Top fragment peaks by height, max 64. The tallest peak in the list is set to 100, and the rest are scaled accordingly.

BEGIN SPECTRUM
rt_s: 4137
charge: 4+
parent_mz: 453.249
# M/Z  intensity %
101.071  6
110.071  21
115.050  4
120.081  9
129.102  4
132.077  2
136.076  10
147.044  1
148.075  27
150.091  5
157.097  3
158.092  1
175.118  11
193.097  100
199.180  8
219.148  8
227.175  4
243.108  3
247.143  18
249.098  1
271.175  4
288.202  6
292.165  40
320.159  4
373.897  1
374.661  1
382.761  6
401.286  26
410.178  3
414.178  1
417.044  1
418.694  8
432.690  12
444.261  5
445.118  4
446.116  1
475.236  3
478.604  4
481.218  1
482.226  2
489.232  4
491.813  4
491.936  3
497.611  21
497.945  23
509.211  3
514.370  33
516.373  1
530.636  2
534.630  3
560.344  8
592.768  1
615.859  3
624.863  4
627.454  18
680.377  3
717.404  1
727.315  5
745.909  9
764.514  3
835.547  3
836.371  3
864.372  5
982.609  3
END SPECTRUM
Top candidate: (cam)-YVGGQEHFAHLLILR (75%) / another sequence or form (25%)
Labelled peaks: {"193.097": "a1", "292.165": "a2", "514.370": "y4", "401.286": "y3", "497.945": "y13+++ isotope", "110.071": "H immonium", "497.611": "y13+++", "627.454": "y5", "175.118": "y1", "136.076": "Y immonium", "745.909": "y13++", "120.081": "F immonium", "199.180": "internal LL-CO", "560.344": "y9++", "382.761": "y6++", "288.202": "y2", "101.071": "Q immonium", "115.050": "internal GG", "271.175": "y2-NH3", "320.159": "b2", "491.813": "y8++", "624.863": "y10++", "478.604": "y12+++", "129.102": "internal VG-CO", "227.175": "internal LL", "835.547": "y7", "615.859": "y10-H2O++", "982.609": "y8", "243.108": "internal GGQ", "680.377": "y11-NH3++", "764.514": "y6", "157.097": "internal VG", "530.636": "y14+++", "717.404": "y12++", "373.897": "y9+++", "158.092": "y1-NH3", "414.178": "internal EHF"}

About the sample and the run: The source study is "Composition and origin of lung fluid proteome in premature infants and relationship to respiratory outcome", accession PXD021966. organism=Homo sapiens. Experimental condition: material: blood plasma; clinical group: intubated premature infant with lung injury. The sample was digested using trypsin. Fragmentation was carried out by HCD, with Q Exactive as the instrument.